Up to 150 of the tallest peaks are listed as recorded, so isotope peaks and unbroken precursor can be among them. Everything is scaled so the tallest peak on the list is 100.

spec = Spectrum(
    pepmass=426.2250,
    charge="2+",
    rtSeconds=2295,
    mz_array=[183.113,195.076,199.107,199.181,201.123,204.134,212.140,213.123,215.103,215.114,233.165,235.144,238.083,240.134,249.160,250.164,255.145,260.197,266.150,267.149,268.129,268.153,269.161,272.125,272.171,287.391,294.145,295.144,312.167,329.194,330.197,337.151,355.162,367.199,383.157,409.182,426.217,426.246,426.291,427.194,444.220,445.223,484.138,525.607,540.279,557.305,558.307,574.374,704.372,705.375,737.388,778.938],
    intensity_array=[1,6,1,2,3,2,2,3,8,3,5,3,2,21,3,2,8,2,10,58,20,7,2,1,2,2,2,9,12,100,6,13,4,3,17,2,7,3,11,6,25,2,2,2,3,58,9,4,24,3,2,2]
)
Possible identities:
- FFIDGPR 99%
Modifications: none | Precursor mass error: +2.0 ppm | Bonds covered: 5 of 6 | Measured neutral mass: 850.435 Da
Fragment assignments: 272.171 y2, 329.194 y3, 444.220 y4, 557.305 y5, 704.372 y6, 295.144 b2, 255.145 y2-NH3, 312.167 y3-NH3, 540.279 y5-NH3, 267.149 a2, 268.153 a2 isotope, 330.197 y3 isotope, 445.223 y4 isotope, 558.307 y5 isotope, 705.375 y6 isotope

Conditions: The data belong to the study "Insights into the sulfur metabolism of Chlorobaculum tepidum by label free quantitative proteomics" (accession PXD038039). Species of origin: Chlorobaculum tepidum TLS. Sample details: material: extracellular sulfur globules; time: 40 hours post incubation. Digestion protease: trypsin. The method of fragmentation was HCD.